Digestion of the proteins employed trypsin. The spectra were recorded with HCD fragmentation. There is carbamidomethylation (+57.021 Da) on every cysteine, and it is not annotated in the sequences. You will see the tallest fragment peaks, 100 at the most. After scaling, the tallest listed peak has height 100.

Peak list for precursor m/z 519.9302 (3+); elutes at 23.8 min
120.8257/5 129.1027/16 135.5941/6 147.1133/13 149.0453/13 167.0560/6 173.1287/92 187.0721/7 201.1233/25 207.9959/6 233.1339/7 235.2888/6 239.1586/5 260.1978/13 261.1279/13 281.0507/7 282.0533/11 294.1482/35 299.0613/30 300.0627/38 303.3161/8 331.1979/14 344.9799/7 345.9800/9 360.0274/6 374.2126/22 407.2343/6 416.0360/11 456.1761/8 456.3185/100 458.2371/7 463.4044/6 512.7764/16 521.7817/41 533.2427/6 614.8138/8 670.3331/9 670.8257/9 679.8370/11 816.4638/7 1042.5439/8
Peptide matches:
- SLEGEPENDKKPSK 0.90
Chemical formula: C65H108N18O26
Explained intensity: 40%
Residues whose order the peaks leave open: S1-L2, G4-E5, P6-E7, N8-K11, P12-S13
Peak labels: 129.1027 [y1-H2O], 147.1133 [y1], 173.1287 [a2], 201.1233 [b2], 331.1979 [y3], 456.1761 [internal PEND], 512.7764 [y9-H2O++], 521.7817 [y9++], 614.8138 [y11++], 670.3331 [y12-H2O++], 670.8257 [y12-NH3++], 816.4638 [y7], 1042.5439 [y9]